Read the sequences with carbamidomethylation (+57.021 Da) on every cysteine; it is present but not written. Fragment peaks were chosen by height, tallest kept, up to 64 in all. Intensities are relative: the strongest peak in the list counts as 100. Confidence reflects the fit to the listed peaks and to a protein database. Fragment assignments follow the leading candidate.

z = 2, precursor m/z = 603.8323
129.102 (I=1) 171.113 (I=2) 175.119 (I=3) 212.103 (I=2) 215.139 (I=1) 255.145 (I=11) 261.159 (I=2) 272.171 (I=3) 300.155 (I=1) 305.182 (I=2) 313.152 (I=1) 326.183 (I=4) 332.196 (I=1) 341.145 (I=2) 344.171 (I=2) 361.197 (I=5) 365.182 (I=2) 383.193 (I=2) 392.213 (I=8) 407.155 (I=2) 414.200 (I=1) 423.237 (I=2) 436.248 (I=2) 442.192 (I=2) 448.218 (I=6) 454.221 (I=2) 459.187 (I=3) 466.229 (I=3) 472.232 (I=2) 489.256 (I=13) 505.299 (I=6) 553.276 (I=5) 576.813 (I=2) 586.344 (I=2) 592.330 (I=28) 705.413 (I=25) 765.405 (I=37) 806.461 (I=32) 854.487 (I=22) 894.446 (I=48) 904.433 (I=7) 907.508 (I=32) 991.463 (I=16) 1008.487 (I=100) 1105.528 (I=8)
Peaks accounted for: [(305.182, "y3 +GTK"), (392.213, "y4 +S"), (505.299, "y5 +L"), (592.330, "y6 +S"), (705.413, "y7 +L"), (806.461, "y8 +T"), (907.508, "y9 +T"), (300.155, "b3 +EGL"), (129.102, "y1-H2O"), (383.193, "b4-H2O")]
Interpretation: EGLTTLSLSGTK
Assignment confidence: 0.99
Modified residues: none | Cleavages seen: 7 of 11 | From protein: sulfate adenylyltransferase (PPAR00522_LOCUS951, A0A7S0UMV0)

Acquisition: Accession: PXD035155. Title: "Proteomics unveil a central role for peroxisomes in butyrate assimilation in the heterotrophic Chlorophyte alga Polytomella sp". The sample material stems from Polytomella sp. SAG 198.80. Total cell proteins stacked in 12% SDS-PAGE, in-gel trypsin digestion; nanoLC-MS/MS on Ultimate 3000 RSLCnano with C18 column (80 min gradient) and Q Exactive HF; label-free MS1 quantification. Sample conditions: strain: SAG 198.80; material: cells; medium: HBP medium with butyrate (1 gC/L); time: exponential growth phase. Protein digestion was performed with trypsin. Spectra were acquired on Q Exactive HF.